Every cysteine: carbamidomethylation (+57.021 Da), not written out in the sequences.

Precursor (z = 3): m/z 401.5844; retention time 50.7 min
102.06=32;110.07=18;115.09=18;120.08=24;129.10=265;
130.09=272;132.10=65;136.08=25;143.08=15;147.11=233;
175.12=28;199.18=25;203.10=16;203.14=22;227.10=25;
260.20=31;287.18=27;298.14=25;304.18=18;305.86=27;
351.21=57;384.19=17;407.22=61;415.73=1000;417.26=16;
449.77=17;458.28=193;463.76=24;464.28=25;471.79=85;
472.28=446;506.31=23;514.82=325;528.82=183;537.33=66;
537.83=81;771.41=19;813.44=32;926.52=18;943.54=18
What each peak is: {"imm(E)": 102.06, "imm(F)": 120.08, "y1-H2O": 129.10, "y1-NH3": 130.09, "y1": 147.11, "y2": 260.20, "b4++": 287.18, "b2": 304.18, "b5++": 351.21, "b6-NH3++": 407.22, "b6++": 415.73, "b3": 417.26, "b7-NH3++": 463.76, "b7++": 472.28, "y8-H2O++": 514.82, "b8++": 528.82, "b6-NH3": 813.44, "b7-NH3": 926.52}
Leading candidate: RFIRQEIIK (prob. 0.99)
PTMs: none | Elemental formula: C55H95N17O13 | Calculated monoisotopic mass: 1201.7295 Da | Matched intensity: 78% | Bonds covered: 7 of 8 | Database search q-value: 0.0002 | From protein: Collagen alpha-1(XVI) chain (COL16A1, Q07092) | Protein positions: 1441-1449 | Species: Homo sapiens | Precursor neutral mass: 1201.731 Da | Stretches of unproven order: R1-F2

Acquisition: The biological material was derived from Homo sapiens. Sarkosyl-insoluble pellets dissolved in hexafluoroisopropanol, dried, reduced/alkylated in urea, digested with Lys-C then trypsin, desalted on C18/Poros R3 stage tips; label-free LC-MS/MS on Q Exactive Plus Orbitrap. Conditions of this sample: material: brain; extract: sarkosyl-insoluble fraction; method: label-free LC-MS/MS, Q Exactive Plus. Digestion: trypsin. The spectra were recorded with HCD fragmentation.